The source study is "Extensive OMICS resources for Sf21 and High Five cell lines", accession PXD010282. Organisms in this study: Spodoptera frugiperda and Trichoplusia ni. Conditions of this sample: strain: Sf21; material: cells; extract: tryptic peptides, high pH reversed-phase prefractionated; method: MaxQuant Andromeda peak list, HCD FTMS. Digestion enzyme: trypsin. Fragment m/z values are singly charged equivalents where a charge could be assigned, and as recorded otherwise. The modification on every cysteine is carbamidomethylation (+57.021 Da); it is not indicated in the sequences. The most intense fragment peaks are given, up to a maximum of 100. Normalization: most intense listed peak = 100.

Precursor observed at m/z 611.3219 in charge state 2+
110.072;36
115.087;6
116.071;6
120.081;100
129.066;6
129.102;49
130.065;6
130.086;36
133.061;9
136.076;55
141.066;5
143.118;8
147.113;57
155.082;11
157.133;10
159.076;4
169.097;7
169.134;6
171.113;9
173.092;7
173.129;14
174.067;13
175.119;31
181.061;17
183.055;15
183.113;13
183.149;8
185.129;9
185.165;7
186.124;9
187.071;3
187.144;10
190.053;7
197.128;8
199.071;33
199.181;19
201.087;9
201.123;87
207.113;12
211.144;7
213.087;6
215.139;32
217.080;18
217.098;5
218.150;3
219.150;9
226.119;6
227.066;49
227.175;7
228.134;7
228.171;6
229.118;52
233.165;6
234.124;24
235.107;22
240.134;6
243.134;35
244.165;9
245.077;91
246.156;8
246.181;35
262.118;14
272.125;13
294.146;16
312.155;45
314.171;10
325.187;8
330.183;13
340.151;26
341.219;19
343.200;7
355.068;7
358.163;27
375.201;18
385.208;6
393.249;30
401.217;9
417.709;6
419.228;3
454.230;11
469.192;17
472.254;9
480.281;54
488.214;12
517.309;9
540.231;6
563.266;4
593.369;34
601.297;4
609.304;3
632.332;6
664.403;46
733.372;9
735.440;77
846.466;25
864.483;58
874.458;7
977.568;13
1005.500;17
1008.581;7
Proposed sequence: EDIEAALSFVK, probability 99%
Mods: none | Calculated monoisotopic mass: 1220.6289 Da | Bonds covered: 9 of 10 | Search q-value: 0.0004 | Residues the ladder does not order: E1-D2
Peak assignments:
  120.081 imm F
  129.102 y1-H2O+
  130.086 y1-NH3+
  147.113 y1+
  157.133 int AL-CO
  173.092 int EA-CO
  173.129 int LS-CO
  183.113 int LS-H2O
  185.129 int AL
  201.087 int EA
  201.123 int LS
  207.113 int SF-CO
  215.139 int IE-CO
  217.080 a2+
  217.098 int SF-H2O
  227.066 b2-H2O+
  228.171 y2-H2O+
  229.118 int DI
  235.107 int SF
  243.134 int IE
  245.077 b2+
  246.181 y2+
  272.125 int EAA
  314.171 int IEA
  340.151 b3-H2O+
  343.200 int AALS
  358.163 b3+
  385.208 int IEAA
  393.249 y3+
  419.228 int ALSF
  469.192 b4-H2O+
  480.281 y4+
  540.231 b5-H2O+
  593.369 y5+
  664.403 y6+
  735.440 y7+
  846.466 y8-H2O+
  864.483 y8+
  977.568 y9+